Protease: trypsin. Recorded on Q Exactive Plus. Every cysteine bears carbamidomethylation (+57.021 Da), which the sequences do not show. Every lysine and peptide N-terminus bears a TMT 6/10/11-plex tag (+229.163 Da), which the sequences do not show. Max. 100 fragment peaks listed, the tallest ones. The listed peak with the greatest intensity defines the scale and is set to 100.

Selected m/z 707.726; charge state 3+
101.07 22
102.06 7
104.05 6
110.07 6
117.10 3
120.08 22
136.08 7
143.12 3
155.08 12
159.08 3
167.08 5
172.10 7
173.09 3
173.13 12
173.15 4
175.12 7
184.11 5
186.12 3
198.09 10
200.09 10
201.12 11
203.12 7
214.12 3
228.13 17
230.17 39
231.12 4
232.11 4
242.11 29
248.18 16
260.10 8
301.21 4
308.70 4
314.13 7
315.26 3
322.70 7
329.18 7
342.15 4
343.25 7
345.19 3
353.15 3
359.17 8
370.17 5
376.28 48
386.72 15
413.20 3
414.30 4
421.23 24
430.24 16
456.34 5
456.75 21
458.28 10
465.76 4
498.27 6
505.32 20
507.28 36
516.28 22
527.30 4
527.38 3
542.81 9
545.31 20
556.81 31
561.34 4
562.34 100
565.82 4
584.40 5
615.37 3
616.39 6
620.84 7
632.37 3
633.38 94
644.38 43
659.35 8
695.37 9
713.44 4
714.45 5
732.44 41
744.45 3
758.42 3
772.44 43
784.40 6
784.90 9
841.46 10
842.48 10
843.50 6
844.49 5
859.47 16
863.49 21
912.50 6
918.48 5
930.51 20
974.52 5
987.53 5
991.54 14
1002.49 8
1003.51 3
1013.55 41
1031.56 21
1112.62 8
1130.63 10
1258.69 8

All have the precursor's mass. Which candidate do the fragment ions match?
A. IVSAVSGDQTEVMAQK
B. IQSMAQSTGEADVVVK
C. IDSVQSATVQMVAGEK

Which one? C, IDSVQSATVQMVAGEK.

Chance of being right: 0.99
Fragment annotation: 101.07 [imm(Q)] | 102.06 [imm(E)] | 104.05 [imm(M)] | 155.08 [int. AT-H2O] | 159.08 [int. SA] | 173.09 [int. AT] | 173.13 [int. TV-CO] | 201.12 [int. TV] | 203.12 [int. MV-CO] | 228.13 [int. VQ] | 230.17 [intact tag] | 231.12 [int. MV] | 315.26 [a1] | 329.18 [int. TVQ] | 343.25 [b1] | 359.17 [int. VQM] | 376.28 [y1] | 458.28 [b2] | 505.32 [y2] | 527.30 [b3-H2O] | 545.31 [b3] | 562.34 [y3] | 615.37 [y4-H2O] | 616.39 [a4] | 633.38 [y4] | 644.38 [b4] | 732.44 [y5] | 744.45 [a5] | 772.44 [b5] | 841.46 [b6-H2O] | 859.47 [b6] | 863.49 [y6] | 912.50 [b7-H2O] | 930.51 [b7] | 974.52 [y7-NH3] | 991.54 [y7] | 1013.55 [b8-H2O] | 1031.56 [b8] | 1112.62 [b9-H2O] | 1130.63 [b9] | 1258.69 [b10]